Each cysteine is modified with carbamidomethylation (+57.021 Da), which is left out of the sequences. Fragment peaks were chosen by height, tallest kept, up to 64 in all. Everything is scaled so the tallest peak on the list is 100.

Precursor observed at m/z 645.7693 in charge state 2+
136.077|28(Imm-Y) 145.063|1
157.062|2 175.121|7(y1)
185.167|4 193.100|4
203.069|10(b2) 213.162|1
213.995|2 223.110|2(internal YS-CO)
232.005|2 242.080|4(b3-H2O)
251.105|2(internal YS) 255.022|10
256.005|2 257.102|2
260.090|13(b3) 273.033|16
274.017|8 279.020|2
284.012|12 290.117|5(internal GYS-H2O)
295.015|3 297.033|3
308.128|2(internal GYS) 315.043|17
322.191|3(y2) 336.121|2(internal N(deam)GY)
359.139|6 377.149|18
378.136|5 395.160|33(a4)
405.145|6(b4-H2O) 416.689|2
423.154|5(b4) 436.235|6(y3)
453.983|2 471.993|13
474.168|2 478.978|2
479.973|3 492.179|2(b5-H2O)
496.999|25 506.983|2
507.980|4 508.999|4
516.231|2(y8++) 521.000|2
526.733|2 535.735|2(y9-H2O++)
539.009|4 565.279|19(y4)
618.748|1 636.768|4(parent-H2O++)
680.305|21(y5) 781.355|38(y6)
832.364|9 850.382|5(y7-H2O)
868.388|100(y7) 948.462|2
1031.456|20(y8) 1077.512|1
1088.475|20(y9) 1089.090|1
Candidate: SN(deam)GYSTDENFR, very high
Mods: deamidation on N2 | Elemental formula: C53H75N15O23 | Calculated mass: 1289.5160 Da | Share of listed intensity explained: 64% | Backbone bonds with an ion: 9 of 10 | Organism: Homo sapiens | Neutral mass: 1289.524 Da | Order not fixed by the main ion series: S1-N2

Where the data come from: The material is from Homo sapiens. Proteolysis was carried out with trypsin. Fragmented using HCD.